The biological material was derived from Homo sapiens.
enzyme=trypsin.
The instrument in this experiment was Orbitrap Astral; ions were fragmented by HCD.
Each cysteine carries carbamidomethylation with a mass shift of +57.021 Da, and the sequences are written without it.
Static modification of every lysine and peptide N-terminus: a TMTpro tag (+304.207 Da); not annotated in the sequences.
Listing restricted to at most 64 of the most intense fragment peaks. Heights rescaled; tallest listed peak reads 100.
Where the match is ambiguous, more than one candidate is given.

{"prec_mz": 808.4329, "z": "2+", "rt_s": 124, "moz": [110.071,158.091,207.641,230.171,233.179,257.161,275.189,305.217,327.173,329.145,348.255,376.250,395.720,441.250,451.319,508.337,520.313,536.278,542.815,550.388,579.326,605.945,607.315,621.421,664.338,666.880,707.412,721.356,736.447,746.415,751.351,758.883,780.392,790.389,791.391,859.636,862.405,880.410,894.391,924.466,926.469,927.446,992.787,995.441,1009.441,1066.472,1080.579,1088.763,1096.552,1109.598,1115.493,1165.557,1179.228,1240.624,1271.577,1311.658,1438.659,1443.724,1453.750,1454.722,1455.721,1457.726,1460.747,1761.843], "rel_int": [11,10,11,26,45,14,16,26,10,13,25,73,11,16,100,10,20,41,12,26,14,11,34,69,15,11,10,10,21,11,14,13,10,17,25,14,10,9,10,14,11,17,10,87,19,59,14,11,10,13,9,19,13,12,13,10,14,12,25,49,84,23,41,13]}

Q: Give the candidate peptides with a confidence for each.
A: ACAGSEDAVK
Estimated probability: 0.99
Next best: -

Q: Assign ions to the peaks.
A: y1+ (451.32), b7+ (995.44), b1+ (376.25), y3+ (621.42), b8+ (1066.47), b2+ (536.28), b3+ (607.32), y2+ (550.39), a1+ (348.26), y4+ (736.45), b9+ (1165.56), b4+ (664.34), y8+ (1080.58), a3+ (579.33), y9+ (1240.62), b6-H2O+ (862.41), b6+ (880.41)